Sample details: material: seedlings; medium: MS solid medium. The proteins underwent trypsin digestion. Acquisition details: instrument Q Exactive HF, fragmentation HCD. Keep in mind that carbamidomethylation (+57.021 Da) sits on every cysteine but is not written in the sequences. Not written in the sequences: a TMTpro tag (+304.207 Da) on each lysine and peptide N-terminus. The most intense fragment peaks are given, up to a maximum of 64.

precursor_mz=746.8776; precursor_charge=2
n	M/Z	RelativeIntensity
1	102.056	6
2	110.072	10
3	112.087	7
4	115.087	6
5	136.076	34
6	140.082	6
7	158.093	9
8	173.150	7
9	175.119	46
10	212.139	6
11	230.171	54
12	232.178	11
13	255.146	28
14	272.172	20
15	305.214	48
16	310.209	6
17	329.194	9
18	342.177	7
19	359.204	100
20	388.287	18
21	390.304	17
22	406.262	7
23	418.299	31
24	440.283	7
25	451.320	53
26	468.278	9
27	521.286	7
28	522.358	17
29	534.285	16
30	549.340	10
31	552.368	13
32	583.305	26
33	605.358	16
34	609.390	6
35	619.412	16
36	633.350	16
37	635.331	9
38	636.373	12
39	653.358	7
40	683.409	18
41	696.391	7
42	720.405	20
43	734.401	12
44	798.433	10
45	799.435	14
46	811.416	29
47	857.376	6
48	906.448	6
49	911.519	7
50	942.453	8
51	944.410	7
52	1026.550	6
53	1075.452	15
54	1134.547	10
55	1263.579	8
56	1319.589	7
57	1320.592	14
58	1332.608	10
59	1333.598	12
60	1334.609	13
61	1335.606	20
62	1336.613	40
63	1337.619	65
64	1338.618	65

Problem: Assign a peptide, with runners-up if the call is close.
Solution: IMSYYGDSPR
Estimated probability: 99%

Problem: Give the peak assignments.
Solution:
| m/z | ion |
|---|---|
| 359.204 | y3 |
| 305.214 | whole tag |
| 175.119 | y1 |
| 136.076 | imm. Y |
| 418.299 | b1 |
| 255.146 | y2-NH3 |
| 272.172 | y2 |
| 390.304 | a1 |
| 1075.452 | y9 |
| 799.435 | b4 |
| 636.373 | b3 |
| 1134.547 | b7 |
| 549.340 | b2 |
| 158.093 | y1-NH3 |
| 112.087 | imm. R-NH3 |
| 944.410 | y8 |
| 342.177 | y3-NH3 |
| 857.376 | y7 |
Looks chimeric with: YDIDMTK/2 at m/z 747.41, with y1 451.320, y2 552.368, b2 583.305, y3 683.409, b3 696.391, y4 798.433, b4 811.416, y5 911.519, b5 942.453, y6 1026.550